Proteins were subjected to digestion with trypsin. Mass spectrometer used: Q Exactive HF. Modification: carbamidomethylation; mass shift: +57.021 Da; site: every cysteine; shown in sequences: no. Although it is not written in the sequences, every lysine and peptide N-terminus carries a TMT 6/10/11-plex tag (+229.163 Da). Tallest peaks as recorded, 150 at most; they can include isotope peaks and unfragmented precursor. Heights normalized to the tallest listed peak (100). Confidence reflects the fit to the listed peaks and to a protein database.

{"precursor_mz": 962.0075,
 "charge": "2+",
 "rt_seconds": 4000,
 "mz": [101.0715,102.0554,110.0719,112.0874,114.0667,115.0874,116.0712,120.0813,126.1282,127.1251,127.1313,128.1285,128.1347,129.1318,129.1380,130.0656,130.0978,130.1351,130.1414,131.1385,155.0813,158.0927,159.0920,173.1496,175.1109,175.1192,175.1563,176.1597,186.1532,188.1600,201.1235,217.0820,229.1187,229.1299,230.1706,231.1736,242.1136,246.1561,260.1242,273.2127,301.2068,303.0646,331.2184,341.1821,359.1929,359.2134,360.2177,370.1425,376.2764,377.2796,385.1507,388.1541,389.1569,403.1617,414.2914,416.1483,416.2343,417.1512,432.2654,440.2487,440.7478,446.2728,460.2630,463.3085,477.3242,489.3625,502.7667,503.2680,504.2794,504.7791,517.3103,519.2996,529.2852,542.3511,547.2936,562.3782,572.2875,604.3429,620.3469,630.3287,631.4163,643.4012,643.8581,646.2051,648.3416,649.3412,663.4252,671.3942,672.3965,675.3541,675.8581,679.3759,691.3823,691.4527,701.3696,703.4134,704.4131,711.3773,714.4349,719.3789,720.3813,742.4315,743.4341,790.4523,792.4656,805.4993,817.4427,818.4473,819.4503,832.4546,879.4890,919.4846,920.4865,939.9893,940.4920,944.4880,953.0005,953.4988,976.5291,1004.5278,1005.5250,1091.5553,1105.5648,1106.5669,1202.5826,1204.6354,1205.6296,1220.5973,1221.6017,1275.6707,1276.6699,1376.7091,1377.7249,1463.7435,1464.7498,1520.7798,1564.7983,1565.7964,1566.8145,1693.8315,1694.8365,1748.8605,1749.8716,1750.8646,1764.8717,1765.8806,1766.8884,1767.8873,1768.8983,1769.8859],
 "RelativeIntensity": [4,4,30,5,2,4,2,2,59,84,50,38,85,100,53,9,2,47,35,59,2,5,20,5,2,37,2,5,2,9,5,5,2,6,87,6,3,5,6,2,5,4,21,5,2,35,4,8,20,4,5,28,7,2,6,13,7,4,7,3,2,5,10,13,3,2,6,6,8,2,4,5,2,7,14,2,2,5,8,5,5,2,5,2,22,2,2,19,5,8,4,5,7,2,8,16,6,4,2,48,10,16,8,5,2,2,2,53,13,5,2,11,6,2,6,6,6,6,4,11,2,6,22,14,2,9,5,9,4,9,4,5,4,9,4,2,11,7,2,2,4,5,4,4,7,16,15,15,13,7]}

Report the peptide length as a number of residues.
Length: 16 residues.

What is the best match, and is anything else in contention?
ETSTAVWSEVSATVAR
Probability correct: 99%
Also possible: none in contention

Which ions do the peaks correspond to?
175.12: y1+
246.16: y2+
446.27: y4+
517.31: y5+
604.34: y6+
703.41: y7+
832.45: y8+
919.48: y9+
1105.56: y10+
1204.64: y11+
1275.67: y12+
1376.71: y13+
1463.74: y14+
1564.80: y15+
359.21: b1+
460.26: b2+
547.29: b3+
648.34: b4+
719.38: b5+
818.45: b6+
1004.53: b7+
1091.56: b8+
1220.60: b9+
158.09: y1-NH3+
229.13: y2-NH3+
529.29: b3-H2O+
630.33: b4-H2O+
701.37: b5-H2O+
1202.58: b9-H2O+
331.22: a1+
432.27: a2+
519.30: a3+
620.35: a4+
691.38: a5+
790.45: a6+
976.53: a7+
953.00: prec-H2O++
201.12: int TV
217.08: int SE
229.12: int EV
242.11: int STA-H2O
260.12: int STA
359.19: int STAV
385.15: int WSE-H2O
403.16: int WSE
102.06: imm E
112.09: imm R-NH3
159.09: imm W
230.17: whole tag
126.13: reporter ion
127.13: reporter ion
127.13: reporter ion
128.13: reporter ion
128.13: reporter ion
129.13: reporter ion
129.14: reporter ion
130.14: reporter ion
130.14: reporter ion
131.14: reporter ion
231.17: whole tag isotope
360.22: b1+ isotope
649.34: b4+ isotope
704.41: y7+ isotope
720.38: b5+ isotope
819.45: b6+ isotope
920.49: y9+ isotope
953.50: prec-H2O++ isotope
1005.53: b7+ isotope
1106.57: y10+ isotope
1205.63: y11+ isotope
1221.60: b9+ isotope
1276.67: y12+ isotope
1464.75: y14+ isotope
1565.80: y15+ isotope

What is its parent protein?
Titin (Ttn, A2ASS6), residues 28400 to 28415.

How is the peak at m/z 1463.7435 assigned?
m/z: 1463.7435 | Ion: y14+ | Description: the last 14 residues (STAVWSEVSATVAR), charge 1+